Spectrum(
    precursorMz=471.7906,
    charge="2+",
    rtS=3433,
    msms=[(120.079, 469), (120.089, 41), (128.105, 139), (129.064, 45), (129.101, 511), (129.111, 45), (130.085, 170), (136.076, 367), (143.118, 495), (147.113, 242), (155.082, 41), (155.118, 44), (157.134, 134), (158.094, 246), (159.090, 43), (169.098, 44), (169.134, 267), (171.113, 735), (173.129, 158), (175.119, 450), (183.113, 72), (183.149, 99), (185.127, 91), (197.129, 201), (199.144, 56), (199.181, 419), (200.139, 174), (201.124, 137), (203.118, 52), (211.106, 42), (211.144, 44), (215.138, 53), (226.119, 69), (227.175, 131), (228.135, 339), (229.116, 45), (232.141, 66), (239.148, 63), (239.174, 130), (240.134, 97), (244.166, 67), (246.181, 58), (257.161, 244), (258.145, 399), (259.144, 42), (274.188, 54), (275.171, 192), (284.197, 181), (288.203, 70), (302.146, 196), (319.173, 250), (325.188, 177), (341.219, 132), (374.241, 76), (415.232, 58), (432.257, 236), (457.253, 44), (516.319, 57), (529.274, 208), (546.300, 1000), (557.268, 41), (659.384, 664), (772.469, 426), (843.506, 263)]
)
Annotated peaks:
175.119  y1
232.141  y2
319.173  y3
432.257  y4
546.300  y5
659.384  y6
772.469  y7
843.506  y8
171.113  b2
284.197  b3
158.094  y1-NH3
302.146  y3-NH3
415.232  y4-NH3
529.274  y5-NH3
143.118  a2
157.134  int(AL-CO)
173.129  int(IS-CO)
183.113  int(IS-H2O)
185.127  int(AL)
199.181  int(LI-CO)
200.139  int(IN-CO)
201.124  int(IS)
227.175  int(LI)
228.135  int(IN)
240.134  int(ISG-H2O)
258.145  int(ISG)
341.219  int(LIN)
Call: VALINISGR
Certainty: 0.99
Modifications: none | Elemental formula: C41H75N13O12 | Error: +0.9 ppm | Intensity explained: 64% | Bonds covered: 8 of 8 | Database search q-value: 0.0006 | Observed mass: 941.567 Da

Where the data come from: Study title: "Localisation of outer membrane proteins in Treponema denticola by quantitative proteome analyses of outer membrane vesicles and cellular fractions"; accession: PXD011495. The sample derives from Treponema denticola ATCC 35405. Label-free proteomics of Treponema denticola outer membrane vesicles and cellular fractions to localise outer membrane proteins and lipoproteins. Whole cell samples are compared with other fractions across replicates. Conditions of this sample: strain: ATCC 35405. Digest: trypsin. The spectra come from Q Exactive, and fragmentation was by HCD.